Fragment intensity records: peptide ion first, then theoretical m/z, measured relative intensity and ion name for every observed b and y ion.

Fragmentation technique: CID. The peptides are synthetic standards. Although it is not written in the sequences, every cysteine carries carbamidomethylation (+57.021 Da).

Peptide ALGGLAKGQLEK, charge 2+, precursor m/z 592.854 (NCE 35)
185.128[3] <b2>
242.150[1] <b3>
276.155[5] <y2>
299.171[9] <b4>
387.229[1] <y7^2+>
389.239[4] <y3>
412.255[6] <b5>
443.771[2] <y8^2+>
455.279[9] <b10^2+>
472.282[15] <y9^2+>
483.293[8] <b6>
500.793[100] <y10^2+>
517.298[2] <y4>
557.335[23] <y11^2+>
574.320[37] <y5>
611.388[4] <b7>
668.409[4] <b8>
702.414[24] <y6>
773.452[45] <y7>
796.468[8] <b9>
886.536[6] <y8>
909.552[12] <b10>
943.557[4] <y9>
1000.579[30] <y10>
1038.594[24] <b11>

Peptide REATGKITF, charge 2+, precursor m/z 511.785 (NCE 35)
166.086[9] <y1>
267.134[65] <y2>
286.151[2] <b2>
322.180[4] <b6^2+>
357.188[6] <b3>
378.722[44] <b7^2+>
380.218[6] <y3>
429.246[88] <b8^2+>
458.236[10] <b4>
515.257[4] <b5>
565.334[2] <y5>
643.352[64] <b6>
737.419[2] <y7>
756.436[100] <b7>
857.484[1] <b8>
866.462[2] <y8>

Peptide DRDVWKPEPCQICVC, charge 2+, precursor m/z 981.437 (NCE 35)
387.162[12] <b3>
438.148[4] <y3>
486.231[7] <b4>
551.232[2] <y4>
642.296[2] <b10^2+>
645.786[3] <y10^2+>
672.310[34] <b5>
679.290[1] <y5>
706.325[1] <b11^2+>
762.867[4] <b12^2+>
788.359[1] <y12^2+>
800.405[100] <b6>
839.321[2] <y6>
842.882[11] <b13^2+>
892.416[60] <b14^2+>
897.458[5] <b7>
923.923[46] <y14^2+>
936.374[48] <y7>
1026.500[47] <b8>
1065.416[2] <y8>
1123.553[2] <b9>
1162.469[62] <y9>
1283.584[2] <b10>
1290.564[19] <y10>
1411.642[4] <b11>
1476.643[5] <y11>
1524.726[8] <b12>
1575.712[10] <y12>
1690.739[1] <y13>

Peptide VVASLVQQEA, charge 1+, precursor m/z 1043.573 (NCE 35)
470.297[8] <b5>
475.215[9] <y4>
569.366[13] <b6>
574.283[7] <y5>
687.367[3] <y6>
697.424[22] <b7>
774.399[9] <y7>
825.483[42] <b8>
845.436[12] <y8>
954.525[100] <b9>

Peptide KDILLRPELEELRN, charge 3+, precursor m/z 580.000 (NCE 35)
244.129[3] <b2>
357.213[3] <b3>
370.245[2] <b6^2+>
402.246[12] <y3>
470.297[2] <b4>
483.293[2] <b8^2+>
500.259[4] <y8^2+>
531.289[5] <y4>
604.356[2] <b10^2+>
634.852[17] <y10^2+>
660.331[5] <y5>
668.877[7] <b11^2+>
691.394[24] <y11^2+>
739.482[13] <b6>
747.936[76] <y12^2+>
773.415[3] <y6>
803.470[2] <b13^2+>
805.449[100] <y13^2+>
999.511[4] <y8>

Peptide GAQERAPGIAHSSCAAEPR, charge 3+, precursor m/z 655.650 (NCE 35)
272.172[35] <y2>
384.193[1] <b8^2+>
401.214[2] <y3>
440.735[5] <b9^2+>
472.251[3] <y4>
476.254[4] <b10^2+>
507.725[16] <y9^2+>
542.268[3] <b5>
543.289[9] <y5>
544.783[24] <b11^2+>
588.299[25] <b12^2+>
599.785[4] <y11^2+>
613.305[12] <b6>
628.296[5] <y12^2+>
631.815[8] <b13^2+>
676.822[5] <y13^2+>
703.319[13] <y6>
710.358[2] <b7>
712.341[8] <y14^2+>
747.349[8] <b15^2+>
767.379[4] <b8>
782.868[13] <b16^2+>
790.351[27] <y7>
847.389[100] <b17^2+>
854.913[2] <y16^2+>
877.383[37] <y8>
880.464[15] <b9>
895.916[2] <b18^2+>
918.942[3] <y17^2+>
951.501[33] <b10>
1014.442[7] <y9>
1085.479[3] <y10>
1088.560[3] <b11>

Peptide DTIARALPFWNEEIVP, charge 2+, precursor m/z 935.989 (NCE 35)
741.425[12] <b7>
772.381[7] <b13^2+>
828.923[33] <b14^2+>
878.475[100] <y15^2+>
1130.552[5] <y9>
1171.626[2] <b10>
1656.838[3] <b14>

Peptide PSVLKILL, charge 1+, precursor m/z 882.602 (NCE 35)
284.160[4] <b3>
397.245[14] <b4>
486.365[5] <y4>
525.340[24] <b5>
599.449[5] <y5>
638.424[67] <b6>
698.517[1] <y6>
751.508[100] <b7>

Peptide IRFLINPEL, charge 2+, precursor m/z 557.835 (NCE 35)
261.145[2] <y2>
270.192[4] <b2>
358.197[69] <y3>
379.240[2] <b6^2+>
417.261[1] <b3>
427.766[27] <b7^2+>
472.240[45] <y4>
492.287[100] <b8^2+>
501.293[6] <y8^2+>
530.345[16] <b4>
585.324[6] <y5>
643.429[59] <b5>
757.472[92] <b6>
845.477[6] <y7>
983.567[10] <b8>

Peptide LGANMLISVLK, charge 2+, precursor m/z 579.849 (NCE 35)
171.113[4] <b2>
242.150[9] <b3>
260.197[15] <y2>
356.193[9] <b4>
359.265[11] <y3>
446.297[84] <y4>
459.278[6] <y8^2+>
487.233[19] <b5>
494.797[11] <y9^2+>
523.307[3] <y10^2+>
559.381[71] <y5>
600.317[13] <b6>
672.465[100] <y6>
713.401[20] <b7>
800.433[3] <b8>
803.506[41] <y7>
899.502[7] <b9>
917.549[38] <y8>
988.586[25] <y9>
1012.586[8] <b10>
1045.607[28] <y10>

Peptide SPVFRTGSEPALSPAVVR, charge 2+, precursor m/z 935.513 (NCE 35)
431.229[2] <b4>
541.346[9] <y5>
587.330[7] <b5>
621.828[2] <b12^2+>
628.378[11] <y6>
665.344[2] <b13^2+>
688.378[2] <b6>
713.870[1] <b14^2+>
720.402[4] <y14^2+>
741.462[5] <y7>
745.399[2] <b7>
749.388[2] <b15^2+>
793.936[7] <y15^2+>
798.923[2] <b16^2+>
812.499[3] <y8>
832.431[5] <b8>
843.470[8] <y16^2+>
848.457[2] <b17^2+>
891.997[7] <y17^2+>
909.552[100] <y9>
961.474[49] <b9>
1038.594[6] <y10>
1058.526[1] <b10>
1125.626[7] <y11>
1129.564[7] <b11>
1182.648[22] <y12>
1242.648[14] <b12>
1283.695[33] <y13>
1329.680[14] <b13>
1497.770[3] <b15>
1596.838[4] <b16>
1695.906[13] <b17>

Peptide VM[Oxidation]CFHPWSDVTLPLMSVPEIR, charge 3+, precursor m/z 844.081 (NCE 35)
288.203[8] <y2>
416.223[2] <y7^2+>
487.704[1] <b7^2+>
514.298[72] <y4>
521.292[42] <y9^2+>
554.210[1] <b4>
577.834[9] <y10^2+>
588.734[4] <b9^2+>
613.367[27] <y5>
628.358[2] <y11^2+>
638.268[3] <b10^2+>
677.892[5] <y12^2+>
688.792[16] <b11^2+>
691.269[2] <b5>
700.399[46] <y6>
735.405[7] <y13^2+>
745.334[54] <b12^2+>
788.322[4] <b6>
793.860[4] <b13^2+>
831.439[26] <y7>
850.402[4] <b14^2+>
915.922[35] <b15^2+>
920.487[3] <y16^2+>
944.523[9] <y8>
959.438[19] <b16^2+>
974.401[2] <b7>
1008.973[31] <b17^2+>
1041.576[100] <y9>
1057.499[13] <b18^2+>
1061.433[1] <b8>
1062.551[1] <y18^2+>
1142.566[2] <y19^2+>
1154.660[5] <y10>
1176.460[2] <b9>
1178.562[3] <b20^2+>
1255.708[3] <y11>
1275.529[3] <b10>
1376.576[3] <b11>
1489.660[22] <b12>

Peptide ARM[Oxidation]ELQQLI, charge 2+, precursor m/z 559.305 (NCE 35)
245.186[3] <y2>
373.245[4] <y3>
437.216[8] <b7^2+>
493.758[100] <b8^2+>
501.303[3] <y4>
504.223[1] <b4>
617.308[5] <b5>
745.366[8] <b6>
873.425[9] <b7>
986.509[2] <b8>

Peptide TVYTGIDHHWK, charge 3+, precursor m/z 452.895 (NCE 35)
201.123[8] <b2>
446.725[1] <y7^2+>
497.249[3] <y8^2+>
578.780[100] <y9^2+>
628.315[1] <y10^2+>